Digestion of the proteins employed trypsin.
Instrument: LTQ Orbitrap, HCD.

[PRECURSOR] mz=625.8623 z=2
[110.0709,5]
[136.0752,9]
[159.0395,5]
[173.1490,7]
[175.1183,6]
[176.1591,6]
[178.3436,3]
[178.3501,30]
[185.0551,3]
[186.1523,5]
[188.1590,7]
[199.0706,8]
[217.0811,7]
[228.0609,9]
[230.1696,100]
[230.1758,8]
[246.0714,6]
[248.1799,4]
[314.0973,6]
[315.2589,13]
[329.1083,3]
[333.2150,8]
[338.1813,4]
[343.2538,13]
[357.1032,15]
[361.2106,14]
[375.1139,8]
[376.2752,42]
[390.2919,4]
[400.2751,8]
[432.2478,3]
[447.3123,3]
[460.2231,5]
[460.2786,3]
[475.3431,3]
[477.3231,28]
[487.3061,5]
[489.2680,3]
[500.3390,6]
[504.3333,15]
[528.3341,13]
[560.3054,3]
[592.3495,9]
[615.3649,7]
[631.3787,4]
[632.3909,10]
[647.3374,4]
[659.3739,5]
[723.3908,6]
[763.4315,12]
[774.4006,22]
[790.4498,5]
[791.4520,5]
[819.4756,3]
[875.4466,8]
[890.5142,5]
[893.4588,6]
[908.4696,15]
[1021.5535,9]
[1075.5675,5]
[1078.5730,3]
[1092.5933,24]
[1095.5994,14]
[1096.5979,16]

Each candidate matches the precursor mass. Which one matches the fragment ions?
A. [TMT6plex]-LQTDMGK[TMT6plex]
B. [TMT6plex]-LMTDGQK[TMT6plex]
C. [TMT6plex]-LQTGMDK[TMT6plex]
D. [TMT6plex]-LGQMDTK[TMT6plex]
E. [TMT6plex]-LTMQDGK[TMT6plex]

D ([TMT6plex]-LGQMDTK[TMT6plex]). Matching the b and y ions to the spectrum gives 4 for A, 5 for B, 4 for C, 11 for D and 4 for E.

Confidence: secure
Fragment ions:
* 376.2752 = y1 +K[TMT6plex]
* 477.3231 = y2 +T
* 592.3495 = y3 +D
* 723.3908 = y4 +M
* 908.4696 = y6 +GQ
* 343.2538 = b1 +[TMT6plex]-L
* 400.2751 = b2 +G
* 528.3341 = b3 +Q
* 659.3739 = b4 +M
* 774.4006 = b5 +D
* 875.4466 = b6 +T
* 315.2589 = a1
* 500.3390 = a3
* 631.3787 = a4
* 230.1696 = cleaved tag